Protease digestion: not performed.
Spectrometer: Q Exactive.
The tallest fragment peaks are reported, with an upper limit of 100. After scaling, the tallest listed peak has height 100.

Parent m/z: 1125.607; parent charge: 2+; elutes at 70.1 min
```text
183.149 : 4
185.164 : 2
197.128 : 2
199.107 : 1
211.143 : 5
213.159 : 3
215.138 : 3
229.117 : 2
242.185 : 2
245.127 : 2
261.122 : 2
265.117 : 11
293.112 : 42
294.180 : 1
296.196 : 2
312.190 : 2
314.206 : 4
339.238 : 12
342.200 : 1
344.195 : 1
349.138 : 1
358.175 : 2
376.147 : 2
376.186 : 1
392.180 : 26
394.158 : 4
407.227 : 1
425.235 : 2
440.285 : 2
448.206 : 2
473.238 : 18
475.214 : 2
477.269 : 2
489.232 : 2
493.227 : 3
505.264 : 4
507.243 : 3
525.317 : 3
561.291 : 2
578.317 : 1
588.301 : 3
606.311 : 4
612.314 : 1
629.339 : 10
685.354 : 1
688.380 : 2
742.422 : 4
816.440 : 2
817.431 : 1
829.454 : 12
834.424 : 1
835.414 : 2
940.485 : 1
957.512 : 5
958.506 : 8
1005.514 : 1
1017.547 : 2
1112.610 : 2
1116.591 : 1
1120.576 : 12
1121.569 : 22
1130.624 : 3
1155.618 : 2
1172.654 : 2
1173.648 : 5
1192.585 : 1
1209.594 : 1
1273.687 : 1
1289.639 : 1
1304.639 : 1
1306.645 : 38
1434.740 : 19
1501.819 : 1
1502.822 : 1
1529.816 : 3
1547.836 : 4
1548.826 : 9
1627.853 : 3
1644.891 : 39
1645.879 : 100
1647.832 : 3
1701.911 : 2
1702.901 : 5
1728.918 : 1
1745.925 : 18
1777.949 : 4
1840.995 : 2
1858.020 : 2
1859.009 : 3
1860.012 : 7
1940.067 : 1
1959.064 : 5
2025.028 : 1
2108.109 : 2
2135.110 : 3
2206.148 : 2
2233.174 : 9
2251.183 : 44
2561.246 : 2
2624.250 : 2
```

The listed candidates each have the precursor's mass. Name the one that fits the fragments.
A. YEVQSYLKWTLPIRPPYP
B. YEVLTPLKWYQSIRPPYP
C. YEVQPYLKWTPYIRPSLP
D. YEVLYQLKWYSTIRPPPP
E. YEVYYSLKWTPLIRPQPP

B - YEVLTPLKWYQSIRPPYP. The counts of b and y ions that match are 9 for A, 21 for B, 4 for C, 7 for D and 4 for E.

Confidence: 0.99
Labelled peaks: {"293.112": "b2", "1644.891": "y13", "1306.645": "y10", "392.180": "b3", "1434.740": "y11", "473.238": "y4", "1745.925": "y14", "829.454": "y7", "1120.576": "y9", "339.238": "internal-PLK", "265.117": "a2", "629.339": "y5", "957.512": "y8", "211.143": "internal-PL", "183.149": "internal-PL-CO", "742.422": "y6", "1777.949": "b14", "1547.836": "y12", "314.206": "internal-VLT", "606.311": "b5", "505.264": "b4", "525.317": "internal-PLKW", "1130.624": "b9", "215.138": "internal-LT", "2135.110": "b17", "1627.853": "y13-NH3", "1859.009": "y15", "1529.816": "y12-H2O", "213.159": "internal-VL", "588.301": "b5-H2O", "296.196": "internal-VLT-H2O", "477.269": "a4", "440.285": "internal-TPLK", "358.175": "y3-H2O", "312.190": "internal-LTP", "242.185": "internal-LK", "229.117": "internal-EV", "688.380": "internal-PLKWY", "1840.995": "y15-H2O", "816.440": "b7", "1112.610": "b9-H2O", "197.128": "internal-LT-H2O", "185.164": "internal-VL-CO", "261.122": "y2-H2O", "294.180": "internal-LTP-H2O", "376.186": "y3", "940.485": "y8-NH3", "1289.639": "y10-NH3", "685.354": "b6-H2O", "1940.067": "y16-H2O", "1728.918": "y14-NH3", "342.200": "internal-EVL", "199.107": "internal-TP", "612.314": "y5-NH3", "578.317": "a5", "1116.591": "p-H2O++"}